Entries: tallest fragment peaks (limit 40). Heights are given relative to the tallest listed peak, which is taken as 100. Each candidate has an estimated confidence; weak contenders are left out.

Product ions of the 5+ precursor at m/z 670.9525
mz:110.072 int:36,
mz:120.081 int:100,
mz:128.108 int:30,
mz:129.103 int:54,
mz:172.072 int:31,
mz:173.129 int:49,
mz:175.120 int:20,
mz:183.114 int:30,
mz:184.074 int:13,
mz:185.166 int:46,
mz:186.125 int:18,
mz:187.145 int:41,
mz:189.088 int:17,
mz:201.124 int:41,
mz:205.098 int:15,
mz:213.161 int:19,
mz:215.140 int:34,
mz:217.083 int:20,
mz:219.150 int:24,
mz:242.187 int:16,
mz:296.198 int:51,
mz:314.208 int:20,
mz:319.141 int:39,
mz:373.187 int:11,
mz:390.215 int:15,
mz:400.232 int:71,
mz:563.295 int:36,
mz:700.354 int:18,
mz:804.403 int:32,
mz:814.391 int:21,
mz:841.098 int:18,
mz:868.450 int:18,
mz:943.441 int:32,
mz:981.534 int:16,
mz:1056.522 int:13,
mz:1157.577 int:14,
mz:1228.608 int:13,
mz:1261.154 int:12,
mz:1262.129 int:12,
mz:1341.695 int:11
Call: VTLVFGNVSEEDVLLKHELATIENHYPQR
Chance of being right: 0.99
Modified residues: none | Formula: C150H236N40O47 | Precursor mass error: -1.4 ppm | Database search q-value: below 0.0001 | Order taken from the database: V1-T2, V4-V8, S9-V13, H17-E18, P27-Q28
Ions assigned: H immonium at 110.07, F immonium at 120.08, internal-GN at 172.07, a2 at 173.13, y1 at 175.12, b2-H2O at 183.11, internal-LV-CO at 185.17, internal-TL-CO at 187.15, internal-SE-CO at 189.09, b2 at 201.12, internal-FG at 205.10, internal-LV at 213.16, internal-TL at 215.14, internal-SE at 217.08, internal-LK at 242.19, b3-H2O at 296.20, b3 at 314.21, internal-FGN at 319.14, y3 at 400.23, y4 at 563.30, y5 at 700.35, y13^2+ at 804.40, y6 at 814.39, y21^3+ at 841.10, y14^2+ at 868.45, y7 at 943.44, y16^2+ at 981.53, y8 at 1056.52, y9 at 1157.58, y10 at 1228.61, y11 at 1341.70

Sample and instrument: organism=Neurospora crassa. Conditions of this sample: strain: FGSC 2489; genotype: wild type; medium: Vogel's salts, pre-grown on 2% sucrose; treatment: D-xylose; dose: 2 mM; time: 2 minute. The proteins underwent trypsin digestion. Acquisition was done on Q Exactive.